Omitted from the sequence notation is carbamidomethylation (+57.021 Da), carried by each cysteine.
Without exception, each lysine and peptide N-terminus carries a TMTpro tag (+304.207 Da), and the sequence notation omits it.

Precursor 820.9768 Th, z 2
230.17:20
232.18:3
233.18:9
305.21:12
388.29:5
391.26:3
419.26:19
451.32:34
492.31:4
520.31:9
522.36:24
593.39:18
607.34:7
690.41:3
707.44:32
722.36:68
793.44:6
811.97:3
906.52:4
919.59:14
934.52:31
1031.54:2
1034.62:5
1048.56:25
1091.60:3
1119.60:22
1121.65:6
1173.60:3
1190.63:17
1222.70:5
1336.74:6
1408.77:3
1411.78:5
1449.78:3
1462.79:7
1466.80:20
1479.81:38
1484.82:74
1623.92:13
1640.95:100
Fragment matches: {"451.32": "y1", "522.36": "y2", "593.39": "y3", "707.44": "y4", "919.59": "y6", "1034.62": "y7", "1121.65": "y8", "1222.70": "y9", "419.26": "b1", "520.31": "b2", "607.34": "b3", "722.36": "b4", "934.52": "b6", "1048.56": "b7", "1119.60": "b8", "1190.63": "b9", "690.41": "y4-17", "1031.54": "b7-17", "1173.60": "b9-17", "391.26": "a1", "492.31": "a2", "906.52": "a6", "1091.60": "a8", "811.97": "prec-18^2", "1640.95": "prec", "305.21": "cleaved tag"}
Best match: NTSDVINAAK
Conf.: almost certain, 99%
Cleavages seen: 8 of 9
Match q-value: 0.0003
From protein: Catenin alpha-2 (LOC103050671, A0A9F2RAA2)
Position in protein: 156-165
Species: Python bivittatus
Observed mass: 1639.939 Da
Order not shown by the fragments: V5-I6

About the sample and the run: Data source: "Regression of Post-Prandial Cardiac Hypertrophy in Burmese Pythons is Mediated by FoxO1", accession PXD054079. Material from Python bivittatus was analysed. Sample conditions: material: heart ventricle tissue; mixed: pooled feeding timepoints (TMT multiplex). Proteolysis was carried out with trypsin. Instrument for these spectra: Q Exactive HF-X. The peak lists were processed by MaxQuant, which moves fragments of known charge to their 1+ m/z.